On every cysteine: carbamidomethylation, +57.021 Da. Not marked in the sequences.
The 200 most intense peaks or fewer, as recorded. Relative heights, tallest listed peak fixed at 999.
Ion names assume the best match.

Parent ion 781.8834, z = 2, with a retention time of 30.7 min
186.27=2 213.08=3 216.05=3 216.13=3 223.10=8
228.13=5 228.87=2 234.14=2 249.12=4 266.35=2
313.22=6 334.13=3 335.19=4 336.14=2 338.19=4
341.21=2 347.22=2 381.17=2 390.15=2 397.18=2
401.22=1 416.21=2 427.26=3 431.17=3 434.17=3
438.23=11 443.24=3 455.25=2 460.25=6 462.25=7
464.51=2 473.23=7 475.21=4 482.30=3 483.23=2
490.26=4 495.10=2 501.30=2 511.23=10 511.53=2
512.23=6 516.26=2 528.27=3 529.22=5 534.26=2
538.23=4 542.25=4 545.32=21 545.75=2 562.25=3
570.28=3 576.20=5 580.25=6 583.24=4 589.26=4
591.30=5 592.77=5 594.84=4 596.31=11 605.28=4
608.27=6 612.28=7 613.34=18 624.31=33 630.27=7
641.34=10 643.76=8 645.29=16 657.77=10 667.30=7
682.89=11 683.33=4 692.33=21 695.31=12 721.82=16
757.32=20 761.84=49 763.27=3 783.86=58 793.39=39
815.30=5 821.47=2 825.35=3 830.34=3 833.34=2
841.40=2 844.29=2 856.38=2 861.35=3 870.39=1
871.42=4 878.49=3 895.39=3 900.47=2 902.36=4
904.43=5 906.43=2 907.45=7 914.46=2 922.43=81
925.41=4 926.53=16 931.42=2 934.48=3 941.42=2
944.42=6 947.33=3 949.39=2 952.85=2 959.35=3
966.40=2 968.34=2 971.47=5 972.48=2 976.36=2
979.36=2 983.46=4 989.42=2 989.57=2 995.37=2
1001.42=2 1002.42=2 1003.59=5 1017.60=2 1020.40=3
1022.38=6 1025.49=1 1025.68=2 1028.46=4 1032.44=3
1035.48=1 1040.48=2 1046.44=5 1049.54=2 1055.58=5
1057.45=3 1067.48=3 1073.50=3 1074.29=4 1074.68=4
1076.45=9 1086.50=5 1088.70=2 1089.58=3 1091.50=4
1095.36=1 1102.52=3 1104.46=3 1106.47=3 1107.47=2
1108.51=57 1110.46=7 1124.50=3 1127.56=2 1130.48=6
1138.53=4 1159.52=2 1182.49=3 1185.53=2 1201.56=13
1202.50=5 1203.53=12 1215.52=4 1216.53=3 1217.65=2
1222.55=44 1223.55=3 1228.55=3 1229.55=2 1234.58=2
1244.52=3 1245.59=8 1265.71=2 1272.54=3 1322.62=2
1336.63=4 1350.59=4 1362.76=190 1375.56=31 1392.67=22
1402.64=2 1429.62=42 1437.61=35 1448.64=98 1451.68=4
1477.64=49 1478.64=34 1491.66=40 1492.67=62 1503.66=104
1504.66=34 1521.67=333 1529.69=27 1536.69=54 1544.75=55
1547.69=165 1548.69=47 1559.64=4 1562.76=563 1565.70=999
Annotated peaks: y3 347.22, y4 462.25, y5 591.30, y6 692.33, y7 793.39, y8 922.43, y9 1108.51, y10 1222.55, y12 1392.67, b3 228.13, b4 341.21, b5 455.25, b6 641.34, b8 871.42, y8-H2O 904.43, y9-NH3 1091.50, y9-H2O 2+ 545.75, b5-NH3 438.23, b6-NH3 624.31, a6 613.34, prec 1562.76, y10 isotope 1223.55
Candidates, best first:
- IGGLNWETTEDSLK (confidence 0.90)
Modifications: none
Theoretical neutral mass: 1561.7624 Da
Error: -6.5 ppm
Matched intensity: 23%
Bonds covered: 10 of 13
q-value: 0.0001
Source protein: RRM domain-containing protein (PDIGIT_LOCUS8409, A0A9W4XKI8)
Residues: 105-118
Species: Periconia digitata
Observed mass: 1561.752 Da
Termini: one end was not made by the enzyme

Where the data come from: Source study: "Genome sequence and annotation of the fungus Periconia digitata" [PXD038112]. Origin (species): Periconia digitata. The sample: strain: Y3 (CNCM I-4278); material: mycelium. Proteins were subjected to digestion with trypsin. The experiment used timsTOF Pro as its mass spectrometer.